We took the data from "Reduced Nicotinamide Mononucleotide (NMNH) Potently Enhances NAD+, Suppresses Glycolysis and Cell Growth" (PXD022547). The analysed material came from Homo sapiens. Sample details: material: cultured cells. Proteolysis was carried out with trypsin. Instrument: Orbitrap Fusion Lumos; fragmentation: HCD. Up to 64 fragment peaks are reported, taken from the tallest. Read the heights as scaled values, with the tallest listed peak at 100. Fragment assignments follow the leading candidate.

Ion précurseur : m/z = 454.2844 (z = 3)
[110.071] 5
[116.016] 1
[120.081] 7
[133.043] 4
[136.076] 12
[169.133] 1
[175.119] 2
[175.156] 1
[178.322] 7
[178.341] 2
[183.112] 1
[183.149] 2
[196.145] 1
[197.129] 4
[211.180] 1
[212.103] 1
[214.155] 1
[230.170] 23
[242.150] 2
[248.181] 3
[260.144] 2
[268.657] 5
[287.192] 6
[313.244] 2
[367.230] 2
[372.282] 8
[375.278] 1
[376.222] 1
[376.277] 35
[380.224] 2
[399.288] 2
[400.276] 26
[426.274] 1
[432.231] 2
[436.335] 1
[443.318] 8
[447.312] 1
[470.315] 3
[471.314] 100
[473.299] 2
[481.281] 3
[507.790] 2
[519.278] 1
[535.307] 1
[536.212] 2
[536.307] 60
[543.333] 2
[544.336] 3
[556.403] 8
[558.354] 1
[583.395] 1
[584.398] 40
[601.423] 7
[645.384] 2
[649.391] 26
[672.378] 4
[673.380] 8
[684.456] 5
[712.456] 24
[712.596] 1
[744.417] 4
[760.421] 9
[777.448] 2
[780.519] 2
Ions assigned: 471.314 (b3); 536.307 (y2); 584.398 (b4); 376.277 (y1); 400.276 (b2); 649.391 (y3); 712.456 (b5); 230.170 (intact tag); 760.421 (y4-NH3); 372.282 (a2); 443.318 (a3); 556.403 (a4); 287.192 (b1); 684.456 (a5); 268.657 (y2²⁺); 133.043 (Imm-C(cam)); 260.144 (y2-NH3²⁺); 242.150 (int(LQ)); 777.448 (y4); 426.274 (int(IALQ)); 519.278 (y2-NH3); 214.155 (int(LQ-CO))
Possible identities:
1. (+229.16)-GIALQLC(+57.02)K(+229.16) (firm, 99%)
Mods: a TMT 6/10/11-plex tag on the N-terminus, carbamidomethylation on C7 and a TMT 6/10/11-plex tag on K8
Share of listed intensity explained: 78%
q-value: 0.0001
Protein match: Dehydrogenase/reductase SDR family member 1 (DHRS1, Q96LJ7)
Protein positions: 22-29
Neutral mass: 1359.831 Da